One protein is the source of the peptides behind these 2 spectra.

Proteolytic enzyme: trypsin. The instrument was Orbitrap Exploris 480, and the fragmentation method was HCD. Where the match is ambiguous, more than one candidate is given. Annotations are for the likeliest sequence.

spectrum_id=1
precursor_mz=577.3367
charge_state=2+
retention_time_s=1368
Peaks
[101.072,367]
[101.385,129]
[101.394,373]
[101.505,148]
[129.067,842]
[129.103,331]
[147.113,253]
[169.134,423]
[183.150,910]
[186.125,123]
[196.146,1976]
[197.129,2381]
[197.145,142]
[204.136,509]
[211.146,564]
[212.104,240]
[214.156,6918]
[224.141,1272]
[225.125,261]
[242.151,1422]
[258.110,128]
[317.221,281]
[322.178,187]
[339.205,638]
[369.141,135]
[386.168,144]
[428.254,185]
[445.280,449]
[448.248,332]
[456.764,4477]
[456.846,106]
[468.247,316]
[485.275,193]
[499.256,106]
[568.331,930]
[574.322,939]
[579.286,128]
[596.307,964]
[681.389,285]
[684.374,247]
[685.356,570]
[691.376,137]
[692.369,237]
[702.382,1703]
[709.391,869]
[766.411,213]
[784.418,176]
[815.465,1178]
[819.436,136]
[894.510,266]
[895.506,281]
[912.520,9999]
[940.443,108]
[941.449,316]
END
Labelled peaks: 147.113 = y(1) +K, 204.136 = y(2) +G, 317.221 = y(3) +L, 445.280 = y(4) +Q, 574.322 = y(5) +E, 702.382 = y(6) +Q, 815.465 = y(7) +L, 912.520 = y(8) +P, 456.764 = y(8)++, 242.151 = b(2) +QI, 339.205 = b(3) +P, 709.391 = b(6) +LQE, 129.103 = y(1)-H2O, 186.125 = y(2)-H2O, 428.254 = y(4)-NH3, 684.374 = y(6)-H2O, 685.356 = y(6)-NH3, 894.510 = y(8)-H2O, 448.248 = y(8)-NH3++, 224.141 = b(2)-H2O, 225.125 = b(2)-NH3, 322.178 = b(3)-NH3, 691.376 = b(6)-H2O, 692.369 = b(6)-NH3, 819.436 = b(7)-H2O, 101.072 = a(1), 214.156 = a(2), 568.331 = precursor-H2O++, 183.150 = IP-CO internal, 211.146 = IP internal, 258.110 = QE internal, 386.168 = QEQ internal, 468.247 = PLQE internal, 499.256 = LQEQ internal, 596.307 = PLQEQ internal, 895.506 = y(8)-H2O isotope
Putative IDs:
1) QIPLQEQLGK, 0.99

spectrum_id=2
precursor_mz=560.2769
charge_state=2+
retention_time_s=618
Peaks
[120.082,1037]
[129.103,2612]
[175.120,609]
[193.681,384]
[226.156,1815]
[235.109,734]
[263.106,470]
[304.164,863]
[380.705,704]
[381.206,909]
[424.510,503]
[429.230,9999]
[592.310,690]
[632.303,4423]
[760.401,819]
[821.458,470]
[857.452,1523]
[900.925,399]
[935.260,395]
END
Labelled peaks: 175.120 = y(1) +R, 304.164 = y(2) +E, 632.303 = y(5) +AQE, 760.401 = y(6) +K, 380.705 = y(6)++, 857.452 = y(7) +P, 429.230 = y(7)++, 263.106 = b(2) +FD, 235.109 = a(2), 226.156 = PK internal, 120.082 = imm. F
Putative IDs:
1) FDPKAQEER, 0.99

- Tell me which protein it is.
  Fumarate reductase iron-sulfur subunit (frdB, A0A4P6HL12, Solidesulfovibrio carbinolicus).

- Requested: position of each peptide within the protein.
  FDPKAQEER (127-135), QIPLQEQLGK (220-229).

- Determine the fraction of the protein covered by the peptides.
  The coverage comes to 19 of 251 residues, or 8%.